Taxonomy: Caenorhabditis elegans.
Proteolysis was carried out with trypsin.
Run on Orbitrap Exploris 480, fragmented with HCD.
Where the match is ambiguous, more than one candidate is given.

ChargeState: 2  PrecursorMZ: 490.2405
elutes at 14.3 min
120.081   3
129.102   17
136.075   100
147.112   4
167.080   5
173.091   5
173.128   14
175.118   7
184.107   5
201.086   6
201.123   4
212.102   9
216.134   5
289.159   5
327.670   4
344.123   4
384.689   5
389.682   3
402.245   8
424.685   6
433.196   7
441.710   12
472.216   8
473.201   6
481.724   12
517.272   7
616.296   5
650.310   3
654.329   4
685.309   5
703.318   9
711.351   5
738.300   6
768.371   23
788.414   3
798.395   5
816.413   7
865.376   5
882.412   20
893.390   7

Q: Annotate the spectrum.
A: y1 175.118, y3 402.245, y4 517.272, y5 654.329, y5(2+) 327.670, y6 711.351, y7 768.371, y7(2+) 384.689, y8 882.412, y8(2+) 441.710, b2 212.102, y8-NH3(2+) 433.196, a2 184.107, prec-NH3(2+) 481.724

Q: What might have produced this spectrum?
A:
- PNGGHDNLR (prob. 99%)

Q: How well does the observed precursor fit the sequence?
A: The error is +3.4 ppm, given a calculated m/z of 490.2388.

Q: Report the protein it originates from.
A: glutamine synthetase (gln-6, O02225), residues 296 to 304.